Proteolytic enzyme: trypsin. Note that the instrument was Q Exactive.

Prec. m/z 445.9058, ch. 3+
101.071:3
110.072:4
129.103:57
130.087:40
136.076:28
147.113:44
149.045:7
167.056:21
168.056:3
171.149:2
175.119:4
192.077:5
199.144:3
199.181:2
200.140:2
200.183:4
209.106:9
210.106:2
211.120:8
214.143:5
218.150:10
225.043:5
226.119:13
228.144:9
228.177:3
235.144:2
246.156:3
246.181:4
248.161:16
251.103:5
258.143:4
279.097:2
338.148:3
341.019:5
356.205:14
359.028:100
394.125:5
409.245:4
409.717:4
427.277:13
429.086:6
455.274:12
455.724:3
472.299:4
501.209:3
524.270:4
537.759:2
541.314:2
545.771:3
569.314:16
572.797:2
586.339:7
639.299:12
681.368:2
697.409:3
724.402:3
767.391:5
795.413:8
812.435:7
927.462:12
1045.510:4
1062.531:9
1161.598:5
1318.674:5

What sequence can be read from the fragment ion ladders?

Precursor record: m/z 445.9058 | charge 3+ | neutral mass 1334.696 Da.

y ladder, starting at 19.018 for water plus a proton, read from the C-terminus:
y1 147.113: +128.095 = K
y2 246.181: +99.068 = V
y3 409.245: +163.064 = Y
y4 524.270: +115.025 = D
y5 639.299: +115.029 = D
y6 767.391: +128.092 = K
End of the y ladder to MH+: 568.31 = a gap that this step does not resolve

For the b series, read from the N-terminus and start from a proton (1.007):
b2 228.144: +227.137 = a mass that would fit A + R, or L/I + N, or Q + V
b3 356.205: +128.061 = Q
b4 455.274: +99.069 = V
b5 569.314: +114.040 = N
b6 697.409: +128.095 = K
b7 812.435: +115.026 = D
b8 927.462: +115.027 = D
Beyond the last b ion, up to the whole peptide (MH+, less water): 390.23 = a gap that this step does not resolve

What the steps support is <gap 227.137>QVNKDDYVK; they leave the rest open.

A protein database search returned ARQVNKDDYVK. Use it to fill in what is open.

- AR: calculated 227.138, observed 227.137
Its calculated mass is 1334.694 Da, and the precursor gives 1334.696.

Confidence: 0.99
Peak labels: 101.071 (immonium Q); 129.103 (y(1)-H2O); 130.087 (y(1)-NH3); 136.076 (immonium Y); 147.113 (y(1)); 211.120 (b(2)-NH3); 228.144 (b(2)); 246.181 (y(2)); 356.205 (b(3)); 394.125 (int DDY); 409.245 (y(3)); 427.277 (a(4)); 455.274 (b(4)); 455.724 (b(8)-NH3++); 524.270 (y(4)); 545.771 (b(9)++); 569.314 (b(5)); 639.299 (y(5)); 697.409 (b(6)); 767.391 (y(6)); 795.413 (b(7)-NH3); 812.435 (b(7)); 927.462 (b(8))